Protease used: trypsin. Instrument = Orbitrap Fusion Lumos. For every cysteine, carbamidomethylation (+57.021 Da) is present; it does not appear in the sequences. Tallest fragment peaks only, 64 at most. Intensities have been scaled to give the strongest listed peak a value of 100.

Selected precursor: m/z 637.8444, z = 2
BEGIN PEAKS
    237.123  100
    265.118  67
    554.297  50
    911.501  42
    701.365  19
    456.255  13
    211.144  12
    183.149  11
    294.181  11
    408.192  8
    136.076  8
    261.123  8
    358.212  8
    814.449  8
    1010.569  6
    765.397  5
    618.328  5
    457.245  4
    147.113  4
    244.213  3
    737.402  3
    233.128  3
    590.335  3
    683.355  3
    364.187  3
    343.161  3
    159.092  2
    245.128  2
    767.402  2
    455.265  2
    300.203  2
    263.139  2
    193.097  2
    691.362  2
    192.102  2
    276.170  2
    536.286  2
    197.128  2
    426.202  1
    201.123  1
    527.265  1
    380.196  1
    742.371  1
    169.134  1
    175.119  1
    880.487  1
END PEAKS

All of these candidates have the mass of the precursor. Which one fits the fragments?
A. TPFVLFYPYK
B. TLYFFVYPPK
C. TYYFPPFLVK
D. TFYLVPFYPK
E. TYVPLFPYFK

Option E: TYVPLFPYFK. Matched fragment ions of the b and y series: 1 for A, 1 for B, 3 for C, 2 for D and 11 for E.

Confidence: almost certain
Marked peaks:
136.076 → imm. Y
147.113 → y1
169.134 → internal VP-CO
183.149 → internal PL-CO
197.128 → internal VP
211.144 → internal PL
233.128 → internal PY-CO
237.123 → a2
245.128 → internal FP
261.123 → internal PY
263.139 → internal YV
265.118 → b2
276.170 → y2-H2O
294.181 → y2
358.212 → internal PLF
364.187 → b3
408.192 → internal FPY
455.265 → internal PLFP
456.255 → y7²⁺
457.245 → y3
536.286 → y4-H2O
554.297 → y4
618.328 → internal PLFPY
701.365 → y5
765.397 → internal PLFPYF
814.449 → y6
911.501 → y7
1010.569 → y8